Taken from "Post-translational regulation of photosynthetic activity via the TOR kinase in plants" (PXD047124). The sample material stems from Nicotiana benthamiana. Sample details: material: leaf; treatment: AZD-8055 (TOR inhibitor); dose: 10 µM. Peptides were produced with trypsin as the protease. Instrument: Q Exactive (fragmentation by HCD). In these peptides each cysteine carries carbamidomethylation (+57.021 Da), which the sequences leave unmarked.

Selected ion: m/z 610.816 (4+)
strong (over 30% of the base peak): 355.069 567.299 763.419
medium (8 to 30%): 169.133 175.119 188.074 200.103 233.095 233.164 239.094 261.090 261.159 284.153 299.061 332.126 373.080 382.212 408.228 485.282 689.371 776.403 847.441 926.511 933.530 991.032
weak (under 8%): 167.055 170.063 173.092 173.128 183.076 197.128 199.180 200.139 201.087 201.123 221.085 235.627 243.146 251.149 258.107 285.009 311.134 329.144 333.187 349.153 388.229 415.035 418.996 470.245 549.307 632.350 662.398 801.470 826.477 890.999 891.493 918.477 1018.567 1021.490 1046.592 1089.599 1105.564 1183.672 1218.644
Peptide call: MEAQEAENLLQHLGIPVPHSAR
Reliability: high, 99%
Modifications: none
Chemical formula: C105H170N32O33S
Monoisotopic mass: 2439.2329 Da
Matched intensity: 39%
Bond coverage: 13 of 21
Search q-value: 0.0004
Observed mass: 2439.235 Da
Order not fixed by the main ion series: M1-E2, N8-Q11, H12-L13, G14-I15, P16-V17, S20-A21
Identified fragments: 175.12 (y1), 333.19 (y3), 470.25 (y4), 235.63 (y4 2+), 567.30 (y5), 284.15 (y5 2+), 763.42 (y7), 382.21 (y7 2+), 933.53 (y9), 1183.67 (y11), 826.48 (y15 2+), 891.00 (y16 2+), 926.51 (y17 2+), 991.03 (y18 2+), 261.09 (b2), 332.13 (b3), 233.10 (a2), 311.13 (internal EAQ-H2O), 329.14 (internal EAQ), 891.49 (y16 2+ M+1)